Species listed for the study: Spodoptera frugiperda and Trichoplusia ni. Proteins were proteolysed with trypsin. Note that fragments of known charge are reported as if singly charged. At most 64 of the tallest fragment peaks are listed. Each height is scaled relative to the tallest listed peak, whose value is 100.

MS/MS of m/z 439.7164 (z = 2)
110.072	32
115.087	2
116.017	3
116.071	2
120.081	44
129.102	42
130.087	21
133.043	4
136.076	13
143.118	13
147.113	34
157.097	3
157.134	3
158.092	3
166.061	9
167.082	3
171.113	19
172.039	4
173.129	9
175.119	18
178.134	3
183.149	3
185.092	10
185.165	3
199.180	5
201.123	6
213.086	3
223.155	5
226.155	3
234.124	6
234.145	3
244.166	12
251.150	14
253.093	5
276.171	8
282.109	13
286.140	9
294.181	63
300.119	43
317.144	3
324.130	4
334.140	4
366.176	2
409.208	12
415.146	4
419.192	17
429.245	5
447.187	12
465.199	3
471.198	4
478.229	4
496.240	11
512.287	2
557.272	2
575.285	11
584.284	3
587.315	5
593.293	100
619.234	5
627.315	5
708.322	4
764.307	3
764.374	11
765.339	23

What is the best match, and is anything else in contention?
1. IGDPSDFK	99%

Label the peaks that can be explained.
120.08 = immonium F, 129.10 = y1-H2O, 130.09 = y1-NH3, 143.12 = a2, 147.11 = y1, 157.10 = int. PS-CO, 167.08 = int. PS-H2O, 171.11 = b2, 185.09 = int. PS, 213.09 = int. DP, 276.17 = y2-H2O, 282.11 = int. DPS-H2O, 286.14 = b3, 294.18 = y2, 300.12 = int. DPS, 409.21 = y3, 415.15 = int. DPSD, 447.19 = int. PSDF, 478.23 = y4-H2O, 496.24 = y4, 575.29 = y5-H2O, 593.29 = y5, 708.32 = y6, 765.34 = y7